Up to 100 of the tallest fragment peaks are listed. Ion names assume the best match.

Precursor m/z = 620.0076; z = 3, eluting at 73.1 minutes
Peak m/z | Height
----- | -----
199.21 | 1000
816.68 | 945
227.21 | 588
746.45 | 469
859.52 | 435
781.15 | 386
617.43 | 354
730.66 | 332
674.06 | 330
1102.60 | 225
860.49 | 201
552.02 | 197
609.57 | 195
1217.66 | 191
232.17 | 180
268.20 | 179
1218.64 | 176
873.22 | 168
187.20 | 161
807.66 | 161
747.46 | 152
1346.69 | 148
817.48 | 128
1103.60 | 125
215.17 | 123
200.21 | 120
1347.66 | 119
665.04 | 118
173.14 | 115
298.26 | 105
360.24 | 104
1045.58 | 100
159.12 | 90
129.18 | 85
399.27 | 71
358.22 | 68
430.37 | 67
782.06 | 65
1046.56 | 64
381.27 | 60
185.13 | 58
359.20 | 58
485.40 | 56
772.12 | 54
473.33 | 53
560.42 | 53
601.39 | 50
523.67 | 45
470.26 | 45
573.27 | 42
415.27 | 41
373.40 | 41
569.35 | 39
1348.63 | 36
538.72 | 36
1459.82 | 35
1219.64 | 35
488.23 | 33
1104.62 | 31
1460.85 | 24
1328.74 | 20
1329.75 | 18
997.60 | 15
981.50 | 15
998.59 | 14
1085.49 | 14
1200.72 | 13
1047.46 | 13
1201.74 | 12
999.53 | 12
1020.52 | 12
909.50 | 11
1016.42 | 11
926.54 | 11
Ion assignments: 199.21: a2; 816.68: y15^2+; 227.21: b2; 746.45: y7; 859.52: y8; 781.15: y14^2+; 617.43: y6; 730.66: y13^2+; 674.06: y12^2+; 1102.60: y10; 860.49: y8 isotope; 552.02: y10^2+; 609.57: y11^2+; 1217.66: y11; 232.17: y2; 1218.64: y11 isotope; 873.22: y16^2+; 807.66: y15-18^2+; 747.46: y7 isotope; 1346.69: y12; 1103.60: y10 isotope; 215.17: y2-17; 1347.66: y12 isotope; 665.04: y12-18^2+; 298.26: b3; 360.24: y3; 1045.58: y9; 159.12: immonium W; 399.27: b4; 430.37: y8^2+; 1046.56: y9 isotope; 381.27: b4-18; 772.12: y14-18^2+; 473.33: y4; 560.42: y5; 1459.82: y13; 1460.85: y13 isotope; 999.53: b9
Interpretation: ILATLEDGWLEGSLKGR
P(correct): 99%
Competing matches: none close
Chemical formula: C83H136N22O26
Calculated mass: 1856.9996 Da
Precursor error: +0.7 ppm
Bonds covered: 15 of 16
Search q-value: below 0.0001
Protein: Dynamin-binding protein (DNMBP, Q6XZF7)
Residues: 272-288
Organism: Homo sapiens
Neutral mass: 1857.001 Da

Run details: Sample species: Homo sapiens. The sample: strain: HEK; material: cell lysate; extract: GFP-Trap immunoprecipitation, on-bead trypsin/LysC digest; time: 2 days after transfection. Proteins were digested with trypsin. MS2 spectra: HCD, acquired on Orbitrap Fusion. Expect fragment mass errors of up to 0.5 m/z.